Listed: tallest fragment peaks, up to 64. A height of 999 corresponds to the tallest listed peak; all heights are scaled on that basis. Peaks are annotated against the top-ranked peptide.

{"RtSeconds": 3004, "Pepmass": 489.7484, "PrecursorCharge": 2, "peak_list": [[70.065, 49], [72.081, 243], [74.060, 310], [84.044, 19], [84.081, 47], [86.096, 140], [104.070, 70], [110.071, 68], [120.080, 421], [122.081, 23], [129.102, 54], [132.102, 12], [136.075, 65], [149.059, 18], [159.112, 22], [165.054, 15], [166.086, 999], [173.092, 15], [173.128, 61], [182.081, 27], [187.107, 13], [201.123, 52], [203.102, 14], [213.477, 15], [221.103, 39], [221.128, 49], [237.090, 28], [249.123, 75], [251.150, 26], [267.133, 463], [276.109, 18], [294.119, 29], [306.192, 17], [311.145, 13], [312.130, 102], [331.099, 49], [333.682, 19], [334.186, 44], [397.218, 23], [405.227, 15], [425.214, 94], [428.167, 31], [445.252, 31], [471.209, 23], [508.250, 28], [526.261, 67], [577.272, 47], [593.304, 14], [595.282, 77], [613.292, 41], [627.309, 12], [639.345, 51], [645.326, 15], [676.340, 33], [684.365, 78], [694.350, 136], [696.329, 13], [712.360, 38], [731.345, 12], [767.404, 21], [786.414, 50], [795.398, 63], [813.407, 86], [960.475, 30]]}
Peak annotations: V immonium at 72.081, T immonium at 74.060, L/I immonium at 86.096, H immonium at 110.071, F immonium at 120.080, int(SV-CO) at 159.112, y1 at 166.086, int(VT-CO) at 173.128, int(SV) at 187.107, int(VT) at 201.123, y2-H2O at 249.123, int(HL) at 251.150, y2 at 267.133, b3-H2O at 294.119, b3 at 312.130, a4 at 397.218, b4 at 425.214, b5-H2O at 508.250, b5 at 526.261, b6-H2O at 595.282, b6 at 613.292, a7 at 684.365, b7-H2O at 694.350, b7 at 712.360, y7-H2O at 786.414, b8-H2O at 795.398, b8 at 813.407
Rank 1: SSHLTSVTF - almost certain
Formula: C43H67N11O15; Calculated mass: 977.4818 Da; Precursor mass error: +0.4 ppm; Cleavages seen: 6 of 8; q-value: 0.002; Organism: Homo sapiens

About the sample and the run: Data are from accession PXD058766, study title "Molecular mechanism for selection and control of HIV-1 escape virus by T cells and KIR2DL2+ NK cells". The study's record names Homo sapiens and Human immunodeficiency virus 1. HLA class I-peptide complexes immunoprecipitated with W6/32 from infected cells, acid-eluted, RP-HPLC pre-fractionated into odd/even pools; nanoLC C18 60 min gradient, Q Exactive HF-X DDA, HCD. Sample details: strain: CD4.221-C*12:02; material: B lymphoblastoid cells; treatment: HIV-1 NL4-3 infection; genotype: virus wild type; time: 3 days post infection; extract: HLA class I peptides (W6/32 immunoprecipitation); fraction: odd fraction pool. The spectra come from peptides that were not subjected to protease digestion.